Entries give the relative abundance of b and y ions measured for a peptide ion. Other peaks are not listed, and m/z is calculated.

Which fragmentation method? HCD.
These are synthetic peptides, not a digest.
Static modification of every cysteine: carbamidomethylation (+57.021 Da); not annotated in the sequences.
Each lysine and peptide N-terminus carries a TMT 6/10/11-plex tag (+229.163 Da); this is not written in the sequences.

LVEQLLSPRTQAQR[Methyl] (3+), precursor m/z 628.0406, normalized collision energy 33
BEGIN PEAKS
mz: 189.135 ab: 69 ion: y1
mz: 343.254 ab: 25 ion: b1
mz: 435.749 ab: 12 ion: y7^2
mz: 442.323 ab: 19 ion: b2
mz: 479.265 ab: 6 ion: y8^2
mz: 516.289 ab: 7 ion: y4
mz: 571.365 ab: 37 ion: b3
mz: 592.349 ab: 5 ion: y10^2
mz: 617.337 ab: 19 ion: y5
mz: 633.393 ab: 13 ion: b9^2
mz: 656.378 ab: 50 ion: y11^2
mz: 699.424 ab: 62 ion: b4
mz: 720.900 ab: 21 ion: y12^2
mz: 747.946 ab: 7 ion: b11^2
mz: 770.434 ab: 49 ion: y13^2
mz: 783.464 ab: 22 ion: b12^2
mz: 812.508 ab: 52 ion: b5
mz: 847.494 ab: 100 ion: b13^2
mz: 925.592 ab: 16 ion: b6
mz: 1012.624 ab: 11 ion: b7
END PEAKS

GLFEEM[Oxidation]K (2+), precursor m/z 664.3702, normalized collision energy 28
BEGIN PEAKS
mz: 287.192 ab: 48 ion: b1
mz: 376.276 ab: 56 ion: y1
mz: 400.276 ab: 100 ion: b2
mz: 523.311 ab: 51 ion: y2
mz: 547.344 ab: 66 ion: b3
mz: 652.354 ab: 61 ion: y3
mz: 676.387 ab: 96 ion: b4
mz: 781.396 ab: 30 ion: y4
mz: 805.429 ab: 82 ion: b5
mz: 928.465 ab: 48 ion: y5
mz: 952.465 ab: 16 ion: b6
mz: 1041.549 ab: 15 ion: y6
END PEAKS

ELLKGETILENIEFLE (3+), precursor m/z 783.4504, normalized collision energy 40
BEGIN PEAKS
mz: 148.060 ab: 13 ion: y1
mz: 261.145 ab: 17 ion: y2
mz: 359.213 ab: 4 ion: b1
mz: 471.823 ab: 10 ion: b4^2
mz: 472.297 ab: 6 ion: b2
mz: 500.334 ab: 4 ion: b5^2
mz: 564.855 ab: 20 ion: b6^2
mz: 585.381 ab: 4 ion: b3
mz: 615.379 ab: 56 ion: b7^2
mz: 671.921 ab: 75 ion: b8^2
mz: 728.463 ab: 58 ion: b9^2
mz: 792.984 ab: 76 ion: b10^2
mz: 850.006 ab: 100 ion: b11^2
mz: 906.548 ab: 6 ion: b12^2
mz: 971.069 ab: 8 ion: b13^2
END PEAKS

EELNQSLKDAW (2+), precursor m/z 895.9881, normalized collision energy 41
BEGIN PEAKS
mz: 205.097 ab: 2 ion: y1
mz: 359.213 ab: 58 ion: b1
mz: 488.255 ab: 100 ion: b2
mz: 601.339 ab: 37 ion: b3
mz: 700.911 ab: 3 ion: b8^2
mz: 715.382 ab: 45 ion: b4
mz: 748.419 ab: 20 ion: y4
mz: 758.425 ab: 21 ion: b9^2
mz: 843.441 ab: 33 ion: b5
mz: 861.503 ab: 9 ion: y5
mz: 930.473 ab: 30 ion: b6
mz: 948.535 ab: 11 ion: y6
mz: 1043.557 ab: 13 ion: b7
mz: 1076.594 ab: 2 ion: y7
mz: 1190.637 ab: 5 ion: y8
mz: 1303.721 ab: 2 ion: y9
mz: 1432.763 ab: 3 ion: y10
END PEAKS

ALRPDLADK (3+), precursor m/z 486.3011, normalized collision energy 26
BEGIN PEAKS
mz: 285.700 ab: 11 ion: b3^2
mz: 301.207 ab: 2 ion: b1
mz: 376.276 ab: 25 ion: y1
mz: 391.740 ab: 100 ion: b5^2
mz: 414.291 ab: 2 ion: b2
mz: 444.255 ab: 4 ion: y6^2
mz: 448.282 ab: 6 ion: b6^2
mz: 483.800 ab: 3 ion: b7^2
mz: 491.303 ab: 18 ion: y2
mz: 541.314 ab: 26 ion: b8^2
mz: 562.340 ab: 17 ion: y3
mz: 675.424 ab: 49 ion: y4
mz: 790.451 ab: 2 ion: y5
mz: 887.504 ab: 6 ion: y6
END PEAKS